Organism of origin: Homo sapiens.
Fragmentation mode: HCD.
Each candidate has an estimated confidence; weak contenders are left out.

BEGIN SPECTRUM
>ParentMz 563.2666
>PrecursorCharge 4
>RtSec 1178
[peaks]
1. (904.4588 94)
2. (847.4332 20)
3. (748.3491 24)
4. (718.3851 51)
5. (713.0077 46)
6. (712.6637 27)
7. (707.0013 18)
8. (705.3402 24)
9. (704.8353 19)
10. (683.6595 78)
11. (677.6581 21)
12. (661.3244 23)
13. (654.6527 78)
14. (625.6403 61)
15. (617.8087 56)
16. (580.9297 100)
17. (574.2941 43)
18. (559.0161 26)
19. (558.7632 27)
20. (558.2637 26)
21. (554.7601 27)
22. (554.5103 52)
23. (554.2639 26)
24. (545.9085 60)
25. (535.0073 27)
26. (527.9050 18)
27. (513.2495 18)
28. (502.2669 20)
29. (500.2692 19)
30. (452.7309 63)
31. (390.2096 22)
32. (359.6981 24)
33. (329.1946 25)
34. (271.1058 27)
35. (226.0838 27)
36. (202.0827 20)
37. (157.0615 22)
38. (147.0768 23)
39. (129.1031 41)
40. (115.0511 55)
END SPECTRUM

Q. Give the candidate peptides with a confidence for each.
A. GGSSSGGHKSSSSGSVGESSSKGPR
Certainty: 99%

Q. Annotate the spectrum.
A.
| m/z | ion |
|---|---|
| 329.1946 | y3 |
| 718.3851 | y7 |
| 359.6981 | y7++ |
| 847.4332 | y8 |
| 904.4588 | y9 |
| 452.7309 | y9++ |
| 502.2669 | y10++ |
| 574.2941 | y12++ |
| 617.8087 | y13++ |
| 661.3244 | y14++ |
| 704.8353 | y15++ |
| 748.3491 | y16++ |
| 625.6403 | y20+++ |
| 654.6527 | y21+++ |
| 683.6595 | y22+++ |
| 712.6637 | y23+++ |
| 115.0511 | b2 |
| 202.0827 | b3 |
| 271.1058 | b4-H2O |
| 558.7632 | p-H2O++++ |
| 559.0161 | p-NH3++++ |
| 705.3402 | y15++ 13C |